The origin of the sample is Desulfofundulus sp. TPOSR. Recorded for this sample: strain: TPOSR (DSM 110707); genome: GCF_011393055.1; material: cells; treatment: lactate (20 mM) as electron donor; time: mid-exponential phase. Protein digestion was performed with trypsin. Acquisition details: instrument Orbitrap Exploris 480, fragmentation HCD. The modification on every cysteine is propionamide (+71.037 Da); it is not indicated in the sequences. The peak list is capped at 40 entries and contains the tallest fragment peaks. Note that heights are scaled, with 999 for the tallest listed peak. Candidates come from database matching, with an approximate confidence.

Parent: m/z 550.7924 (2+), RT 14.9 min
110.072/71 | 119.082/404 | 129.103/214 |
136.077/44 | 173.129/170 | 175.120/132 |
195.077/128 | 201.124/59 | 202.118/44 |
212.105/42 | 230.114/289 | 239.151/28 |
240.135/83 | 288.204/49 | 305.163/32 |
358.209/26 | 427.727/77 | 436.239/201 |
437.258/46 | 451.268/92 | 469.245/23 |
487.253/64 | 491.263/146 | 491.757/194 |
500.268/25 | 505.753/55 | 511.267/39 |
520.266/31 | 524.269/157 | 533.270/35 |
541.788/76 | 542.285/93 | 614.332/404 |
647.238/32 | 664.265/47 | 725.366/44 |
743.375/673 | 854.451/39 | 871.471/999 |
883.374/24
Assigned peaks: 136.077 immonium Y, 175.120 y1, 202.118 a2, 212.105 b2-H2O, 230.114 b2, 288.204 y2, 358.209 b3, 427.727 y6-NH3 2+, 436.239 y6 2+, 451.268 y3, 469.245 b4-H2O, 487.253 b4, 491.263 y7-H2O 2+, 491.757 y7-NH3 2+, 500.268 y7 2+, 541.788 parent-H2O 2+, 542.285 parent-NH3 2+, 614.332 y4, 725.366 y5-H2O, 743.375 y5, 854.451 y6-NH3, 871.471 y6
Candidate: TQKEYYLR, probability 99%
PTMs: none
Calculated monoisotopic mass: 1099.5662 Da
Backbone bonds with an ion: 7 of 7